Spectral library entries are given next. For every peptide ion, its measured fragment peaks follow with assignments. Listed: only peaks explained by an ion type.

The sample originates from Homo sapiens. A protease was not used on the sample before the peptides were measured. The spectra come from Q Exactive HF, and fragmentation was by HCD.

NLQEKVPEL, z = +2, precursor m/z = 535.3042
84.046[102] (imm E-H2O)
84.082[237] (imm K-NH3)
86.098[999] (imm L/I)
87.057[58] (a1)
101.072[202] (imm Q)
102.056[70] (imm E)
132.103[371] (y1)
200.141[906] (a2)
228.136[192] (b2)
243.136[109] (y2-H2O)
261.146[26] (y2)
340.189[47] (y3-H2O)
356.196[77] (b3)
357.216[78] (internal EKV)
358.200[439] (y3)
368.196[61] (internal QEK-H2O)
386.207[68] (internal QEK)
412.733[71] (y7-H2O(2+))
457.271[49] (y4)
485.238[53] (b4)
485.276[271] (internal QEKV)
585.365[35] (y5)
613.338[24] (b5)
712.404[117] (b6)
714.408[51] (y6)
824.454[40] (y7-H2O)
825.443[50] (y7-NH3)
842.466[25] (y7)
Confidence: 0.99

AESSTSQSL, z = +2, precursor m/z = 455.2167
74.061[92] (imm T)
84.046[307] (imm E-H2O)
86.098[999] (imm L/I)
101.072[200] (imm Q)
102.056[273] (imm E)
132.103[953] (y1)
171.078[95] (internal ST-H2O)
173.094[865] (a2)
175.073[37] (internal SS)
188.104[33] (internal SQ-CO)
189.089[81] (internal ST)
198.089[100] (internal SQ-H2O)
199.073[64] (internal ES-H2O)
201.089[736] (b2)
201.125[116] (y2-H2O)
216.100[277] (internal SQ)
217.084[48] (internal ES)
219.136[777] (y2)
258.111[111] (internal SST-H2O)
270.111[74] (b3-H2O)
276.122[29] (internal SST)
285.121[34] (internal SQS-H2O)
288.121[140] (b3)
299.137[60] (internal TSQ-H2O)
303.133[72] (internal SQS)
317.148[42] (internal TSQ)
329.185[83] (y3-H2O)
330.169[33] (y3-NH3)
347.195[26] (y3)
357.143[109] (b4-H2O)
375.155[27] (b4)
404.180[43] (internal STSQ)
416.217[50] (y4-H2O)
458.191[43] (b5-H2O)
476.204[43] (b5)
517.265[31] (y5-H2O)
545.222[42] (b6-H2O)
Confidence: 0.99